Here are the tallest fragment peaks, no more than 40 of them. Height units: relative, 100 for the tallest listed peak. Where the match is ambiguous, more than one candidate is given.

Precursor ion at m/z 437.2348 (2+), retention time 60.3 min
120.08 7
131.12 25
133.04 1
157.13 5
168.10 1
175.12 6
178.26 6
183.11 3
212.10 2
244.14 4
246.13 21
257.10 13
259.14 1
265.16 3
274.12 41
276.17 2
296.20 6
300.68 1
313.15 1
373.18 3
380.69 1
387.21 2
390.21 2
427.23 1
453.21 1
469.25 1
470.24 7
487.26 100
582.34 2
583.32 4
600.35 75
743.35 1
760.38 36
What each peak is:
- 175.12: y1
- 276.17: y2
- 390.21: y3
- 487.26: y4
- 244.14: y4++
- 600.35: y5
- 300.68: y5++
- 760.38: y6
- 380.69: y6++
- 274.12: b2
- 387.21: b3
- 259.14: y2-NH3
- 373.18: y3-NH3
- 469.25: y4-H2O
- 470.24: y4-NH3
- 582.34: y5-H2O
- 583.32: y5-NH3
- 743.35: y6-NH3
- 246.13: a2
- 212.10: internal-PN
- 313.15: internal-PNT
- 133.04: imm. C(cam)
Match: LC[+57.0215]LPNTR [50%]; or IC[+57.0215]LPNTR [50%]
The I/L forms fit the peaks equally well.
Measured neutral mass: 872.455 Da

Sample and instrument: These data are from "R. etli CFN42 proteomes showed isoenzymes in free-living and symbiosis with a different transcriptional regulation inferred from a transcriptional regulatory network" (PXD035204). The sample derives from Rhizobium etli CFN 42. Sample details: strain: CFN42; material: free-living cells; setting: free-living culture; time: 6 h growth; medium: minimal medium with ammonium chloride and succinate. Protease used: trypsin. Fragmentation was carried out by HCD, with LTQ as the instrument.